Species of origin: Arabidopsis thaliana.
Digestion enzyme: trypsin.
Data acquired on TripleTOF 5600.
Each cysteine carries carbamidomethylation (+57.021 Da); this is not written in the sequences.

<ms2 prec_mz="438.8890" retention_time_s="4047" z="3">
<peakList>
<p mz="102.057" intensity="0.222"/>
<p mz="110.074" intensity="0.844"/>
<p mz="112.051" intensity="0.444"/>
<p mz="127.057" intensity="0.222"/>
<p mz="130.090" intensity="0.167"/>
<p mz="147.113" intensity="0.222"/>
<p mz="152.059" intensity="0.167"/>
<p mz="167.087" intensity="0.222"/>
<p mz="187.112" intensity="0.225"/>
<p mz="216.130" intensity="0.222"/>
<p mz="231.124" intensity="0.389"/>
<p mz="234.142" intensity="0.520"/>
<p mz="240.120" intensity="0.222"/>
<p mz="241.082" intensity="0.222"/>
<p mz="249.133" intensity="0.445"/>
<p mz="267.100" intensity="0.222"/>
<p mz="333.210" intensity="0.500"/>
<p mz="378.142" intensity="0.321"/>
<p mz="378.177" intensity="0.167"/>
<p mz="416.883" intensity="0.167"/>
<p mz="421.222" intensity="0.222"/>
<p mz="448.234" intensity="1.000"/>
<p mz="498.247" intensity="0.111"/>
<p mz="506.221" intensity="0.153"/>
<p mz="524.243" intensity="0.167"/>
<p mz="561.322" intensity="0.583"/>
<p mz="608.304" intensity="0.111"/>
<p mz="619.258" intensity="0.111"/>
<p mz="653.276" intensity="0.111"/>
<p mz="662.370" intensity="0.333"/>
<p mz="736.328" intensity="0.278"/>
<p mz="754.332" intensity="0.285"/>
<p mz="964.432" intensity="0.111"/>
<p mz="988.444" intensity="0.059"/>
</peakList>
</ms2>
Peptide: KHEEETLDVSK
ID confidence: 99%
Other candidates: none found
Elemental formula: C55H91N15O22
Mass error: -0.9 ppm
Bonds covered: 7 of 10
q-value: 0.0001
Order taken from the database: K1-E4
Ions assigned: 147.113 y1, 216.130 y2-H2O, 234.142 y2, 249.133 b2-NH3, 333.210 y3, 378.177 b3-NH3, 448.234 y4, 524.243 b4, 561.322 y5, 653.276 b5, 662.370 y6, 736.328 b6-H2O, 754.332 b6, 964.432 b8-H2O